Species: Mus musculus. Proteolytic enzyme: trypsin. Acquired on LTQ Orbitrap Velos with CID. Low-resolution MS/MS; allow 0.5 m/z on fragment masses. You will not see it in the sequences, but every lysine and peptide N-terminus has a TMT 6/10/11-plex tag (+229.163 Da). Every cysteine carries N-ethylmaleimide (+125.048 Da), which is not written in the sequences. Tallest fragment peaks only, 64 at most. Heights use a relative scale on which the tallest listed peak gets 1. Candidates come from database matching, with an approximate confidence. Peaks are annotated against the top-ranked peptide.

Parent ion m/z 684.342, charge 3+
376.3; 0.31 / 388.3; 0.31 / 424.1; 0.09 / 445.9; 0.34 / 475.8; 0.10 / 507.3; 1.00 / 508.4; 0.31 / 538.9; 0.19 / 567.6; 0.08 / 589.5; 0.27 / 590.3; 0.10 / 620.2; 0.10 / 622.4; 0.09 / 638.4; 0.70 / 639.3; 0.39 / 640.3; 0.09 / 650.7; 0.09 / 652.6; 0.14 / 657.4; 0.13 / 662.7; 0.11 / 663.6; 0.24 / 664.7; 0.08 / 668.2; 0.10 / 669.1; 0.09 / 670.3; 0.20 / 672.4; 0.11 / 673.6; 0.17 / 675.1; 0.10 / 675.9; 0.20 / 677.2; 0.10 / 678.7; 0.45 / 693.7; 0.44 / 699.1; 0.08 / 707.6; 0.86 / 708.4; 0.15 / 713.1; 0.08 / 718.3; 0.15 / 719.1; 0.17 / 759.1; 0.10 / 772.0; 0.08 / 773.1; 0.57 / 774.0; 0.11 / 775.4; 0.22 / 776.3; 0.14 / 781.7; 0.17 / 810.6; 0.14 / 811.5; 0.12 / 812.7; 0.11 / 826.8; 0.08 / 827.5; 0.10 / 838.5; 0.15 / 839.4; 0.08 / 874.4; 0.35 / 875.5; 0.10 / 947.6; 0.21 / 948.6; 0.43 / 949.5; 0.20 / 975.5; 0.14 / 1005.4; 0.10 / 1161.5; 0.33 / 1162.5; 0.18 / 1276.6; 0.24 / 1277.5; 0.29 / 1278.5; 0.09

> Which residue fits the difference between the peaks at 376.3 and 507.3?
The peaks are 131.0 apart, matching methionine (M) with residue mass 131.0.

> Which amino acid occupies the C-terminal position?
K = lysine.

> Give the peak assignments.
y1 +K	376.3
y2 +M	507.3
y3 +M	638.4
y6 +DDH	1005.4
y7^2 +A	538.9
y8^2 +T	589.5
b4	718.3
b6 +GV	874.4
b7 +T	975.5
b9 +AD	1161.5
b11^2 +DH	707.6
b12^2 +M	773.1
b13^2 +M	838.5
y4^2 or b5^2	388.3
y4 or b5	775.4
y9 or b10	1276.6
parent-H2O^3	678.7
y2+i	508.4
b6+i	875.5
b9+i	1162.5

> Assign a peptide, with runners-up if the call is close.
{"DIMEGVTADDHMMK": "99%"}

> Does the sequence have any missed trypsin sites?
Missed sites: 0.

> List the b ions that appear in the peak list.
b4, b6, b7, b9, b11, b12 and b13.

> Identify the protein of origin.
DBIRD complex subunit ZNF326 (Znf326, O88291), residues 388 to 401 (other genes whose proteins hold it: 1).

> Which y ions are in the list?
y1, y2, y3, y6, y7 and y8.